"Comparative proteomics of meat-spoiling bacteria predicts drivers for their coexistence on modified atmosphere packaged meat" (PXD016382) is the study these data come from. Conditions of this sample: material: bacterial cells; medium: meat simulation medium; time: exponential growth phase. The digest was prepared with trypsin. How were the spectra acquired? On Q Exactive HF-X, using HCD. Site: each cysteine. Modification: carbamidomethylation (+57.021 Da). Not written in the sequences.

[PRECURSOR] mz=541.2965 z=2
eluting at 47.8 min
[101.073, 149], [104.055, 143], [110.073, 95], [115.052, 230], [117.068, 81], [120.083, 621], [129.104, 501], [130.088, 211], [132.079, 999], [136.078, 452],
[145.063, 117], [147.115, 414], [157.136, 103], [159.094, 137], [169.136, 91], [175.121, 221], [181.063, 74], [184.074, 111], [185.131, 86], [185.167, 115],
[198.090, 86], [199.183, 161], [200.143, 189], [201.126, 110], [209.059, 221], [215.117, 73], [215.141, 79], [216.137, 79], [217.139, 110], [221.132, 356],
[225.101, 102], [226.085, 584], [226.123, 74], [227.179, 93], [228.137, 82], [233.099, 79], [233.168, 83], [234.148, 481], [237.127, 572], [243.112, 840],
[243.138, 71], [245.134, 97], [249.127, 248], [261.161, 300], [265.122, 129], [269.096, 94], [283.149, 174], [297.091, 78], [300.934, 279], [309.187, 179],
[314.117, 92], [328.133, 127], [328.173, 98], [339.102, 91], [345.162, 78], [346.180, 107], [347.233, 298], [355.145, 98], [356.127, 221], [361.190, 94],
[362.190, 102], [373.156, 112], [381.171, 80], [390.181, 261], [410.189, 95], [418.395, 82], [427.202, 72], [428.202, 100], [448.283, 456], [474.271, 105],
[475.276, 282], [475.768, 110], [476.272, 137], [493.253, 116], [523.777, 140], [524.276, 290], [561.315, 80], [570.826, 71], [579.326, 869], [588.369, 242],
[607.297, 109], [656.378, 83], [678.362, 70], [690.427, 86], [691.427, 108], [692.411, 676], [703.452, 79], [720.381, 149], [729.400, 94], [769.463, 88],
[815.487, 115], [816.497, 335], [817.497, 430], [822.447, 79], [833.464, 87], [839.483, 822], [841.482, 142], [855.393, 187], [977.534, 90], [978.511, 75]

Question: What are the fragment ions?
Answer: 147.115 [y1], 234.148 [y2], 347.233 [y3], 448.283 [y4], 579.326 [y5], 692.411 [y6], 839.483 [y7], 243.112 [b2], 390.181 [b3], 129.104 [y1-H2O], 130.088 [y1-NH3], 216.137 [y2-H2O], 561.315 [y5-H2O], 822.447 [y7-NH3], 225.101 [b2-H2O], 226.085 [b2-NH3], 373.156 [b3-NH3], 215.117 [a2], 362.190 [a3], 493.253 [FIMT internal], 101.073 [Q immonium], 104.055 [M immonium], 120.083 [F immonium]

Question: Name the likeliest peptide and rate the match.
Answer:
#1 NQFIMTLSK [99%]